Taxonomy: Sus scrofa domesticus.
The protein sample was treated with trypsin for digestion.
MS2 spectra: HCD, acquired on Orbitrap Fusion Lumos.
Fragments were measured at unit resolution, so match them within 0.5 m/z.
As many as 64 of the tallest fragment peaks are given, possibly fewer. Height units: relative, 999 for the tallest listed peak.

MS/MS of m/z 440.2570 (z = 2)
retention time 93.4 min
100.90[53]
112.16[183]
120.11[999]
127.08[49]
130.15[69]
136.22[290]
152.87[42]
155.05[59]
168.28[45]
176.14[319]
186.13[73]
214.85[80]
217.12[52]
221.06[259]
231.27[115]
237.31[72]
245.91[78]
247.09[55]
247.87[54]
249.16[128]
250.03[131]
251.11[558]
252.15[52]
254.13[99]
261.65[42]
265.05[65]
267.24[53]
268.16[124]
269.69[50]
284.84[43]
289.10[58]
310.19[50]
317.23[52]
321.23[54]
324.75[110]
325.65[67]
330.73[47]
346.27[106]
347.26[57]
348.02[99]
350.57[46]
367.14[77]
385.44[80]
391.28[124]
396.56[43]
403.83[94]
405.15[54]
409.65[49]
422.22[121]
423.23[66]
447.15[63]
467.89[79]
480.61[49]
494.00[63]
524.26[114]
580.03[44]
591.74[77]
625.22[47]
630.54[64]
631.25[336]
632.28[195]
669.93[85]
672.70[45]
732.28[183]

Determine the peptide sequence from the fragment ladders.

Precursor record: m/z 440.2570 | charge 2+ | neutral mass 878.499 Da.

Starting from water plus a proton (19.018), the y series reads from the C-terminus:
y? 155.05: +136.03 = an unresolved gap
y? 268.16: +113.11 = L/I
y? 367.14: +98.98 = V
y? 631.25: +264.11 = a gap (could be T + Y, in either order)
y? 732.28: +101.03 = T
Between the last y ion and the whole peptide (MH+): 147.23 = F

These singly charged ions give only part of the sequence: FT(264.11 Da)VL(136.03 Da). L stands for leucine or isoleucine, which have the same mass.

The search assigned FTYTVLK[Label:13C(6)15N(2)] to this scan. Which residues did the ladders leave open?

YT accounts for the 264.11 gap (calc. 264.111).
K[Label:13C(6)15N(2)] accounts for the 136.03 gap (calc. 136.109).
Total: 878.499 Da calculated, 878.499 Da from the precursor.

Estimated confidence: 99%
Annotation: {"155.05": "y1", "221.06": "a2", "249.16": "b2", "250.03": "y2-H2O", "251.11": "y2-NH3", "268.16": "y2", "367.14": "y3", "631.25": "y5", "732.28": "y6"}